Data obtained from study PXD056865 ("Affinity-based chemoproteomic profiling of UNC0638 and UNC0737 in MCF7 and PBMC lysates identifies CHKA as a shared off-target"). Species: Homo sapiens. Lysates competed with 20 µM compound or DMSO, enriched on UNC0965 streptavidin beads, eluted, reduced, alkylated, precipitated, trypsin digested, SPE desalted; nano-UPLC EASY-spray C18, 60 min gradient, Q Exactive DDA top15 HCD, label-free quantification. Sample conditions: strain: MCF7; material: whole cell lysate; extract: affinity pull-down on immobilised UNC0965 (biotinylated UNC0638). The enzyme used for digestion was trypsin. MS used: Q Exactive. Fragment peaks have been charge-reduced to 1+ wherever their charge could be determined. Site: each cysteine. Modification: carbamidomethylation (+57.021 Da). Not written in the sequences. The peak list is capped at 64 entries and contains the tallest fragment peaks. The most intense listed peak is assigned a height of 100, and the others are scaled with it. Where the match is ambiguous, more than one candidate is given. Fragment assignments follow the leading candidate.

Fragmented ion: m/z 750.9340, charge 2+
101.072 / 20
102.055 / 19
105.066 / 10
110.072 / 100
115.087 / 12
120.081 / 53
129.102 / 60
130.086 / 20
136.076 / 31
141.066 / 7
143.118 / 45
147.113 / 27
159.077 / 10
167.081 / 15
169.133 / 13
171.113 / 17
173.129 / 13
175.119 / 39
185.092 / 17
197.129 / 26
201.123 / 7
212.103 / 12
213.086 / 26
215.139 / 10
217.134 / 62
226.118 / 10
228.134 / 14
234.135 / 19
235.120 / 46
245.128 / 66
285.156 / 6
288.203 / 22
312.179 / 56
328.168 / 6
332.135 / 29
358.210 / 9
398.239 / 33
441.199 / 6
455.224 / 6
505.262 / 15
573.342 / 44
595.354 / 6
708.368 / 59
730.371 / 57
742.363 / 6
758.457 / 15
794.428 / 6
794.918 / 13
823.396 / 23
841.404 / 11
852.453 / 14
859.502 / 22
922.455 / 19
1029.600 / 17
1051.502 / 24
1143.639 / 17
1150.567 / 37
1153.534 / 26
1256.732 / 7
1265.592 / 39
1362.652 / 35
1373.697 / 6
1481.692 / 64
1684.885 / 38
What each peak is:
147.113: y1 +K
573.342: y5
758.457: y7 +GK
859.502: y8 +T
1029.600: y10 +GL
1143.639: y11 +N
1256.732: y12 +L
245.128: b2 +PF
358.210: b3 +L
129.102: y1-18
130.086: y1-17
455.224: b4-17
217.134: a2
285.156: int LNG
328.168: int PVM
398.239: int LNGL
120.081: F immonium
Candidate: PFLNGLTGKPVMVK
Conf.: very high, 99%
Not ruled out: nothing close
Modifications: none; Chemical formula: C70H117N17O17S; Calculated monoisotopic mass: 1499.8534 Da; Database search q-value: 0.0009; Species: Homo sapiens